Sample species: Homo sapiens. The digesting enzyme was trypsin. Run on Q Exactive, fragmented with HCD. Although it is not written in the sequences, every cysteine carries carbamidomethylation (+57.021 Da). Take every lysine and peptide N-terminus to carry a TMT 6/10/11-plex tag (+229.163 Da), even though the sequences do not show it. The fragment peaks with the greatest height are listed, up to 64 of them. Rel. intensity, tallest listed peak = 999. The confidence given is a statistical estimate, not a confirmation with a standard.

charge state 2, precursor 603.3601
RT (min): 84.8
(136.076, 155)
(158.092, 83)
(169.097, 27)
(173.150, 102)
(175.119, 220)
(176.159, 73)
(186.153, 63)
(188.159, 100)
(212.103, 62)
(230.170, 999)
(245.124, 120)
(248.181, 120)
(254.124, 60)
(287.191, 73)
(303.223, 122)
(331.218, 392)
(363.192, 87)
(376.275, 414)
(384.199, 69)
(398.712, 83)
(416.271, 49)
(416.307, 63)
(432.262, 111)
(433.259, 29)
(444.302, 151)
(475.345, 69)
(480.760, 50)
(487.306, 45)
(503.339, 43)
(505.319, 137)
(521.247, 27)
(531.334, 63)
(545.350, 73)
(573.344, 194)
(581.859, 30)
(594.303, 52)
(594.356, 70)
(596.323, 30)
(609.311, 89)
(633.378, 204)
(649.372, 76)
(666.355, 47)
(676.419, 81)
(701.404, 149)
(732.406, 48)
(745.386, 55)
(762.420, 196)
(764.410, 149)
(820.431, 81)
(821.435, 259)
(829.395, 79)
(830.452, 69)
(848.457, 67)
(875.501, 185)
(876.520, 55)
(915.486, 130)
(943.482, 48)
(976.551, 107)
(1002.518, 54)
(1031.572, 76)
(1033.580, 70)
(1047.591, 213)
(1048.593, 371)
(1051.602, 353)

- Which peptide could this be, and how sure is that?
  {"TLEAGEK": "95%"}

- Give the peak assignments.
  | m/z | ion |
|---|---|
| 230.170 | intact tag |
| 303.223 | a1 |
| 331.218 | b1 |
| 376.275 | y1 |
| 416.307 | a2 |
| 444.302 | b2 |
| 487.306 | y2-18 |
| 505.319 | y2 |
| 545.350 | a3 |
| 573.344 | b3 |
| 594.356 | parent-18^2 |
| 633.378 | y4 |
| 701.404 | b5 |
| 745.386 | y5-17 |
| 762.420 | y5 |
| 830.452 | b6 |
| 875.501 | y6 |

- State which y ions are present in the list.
  y1, y2, y4, y5 and y6.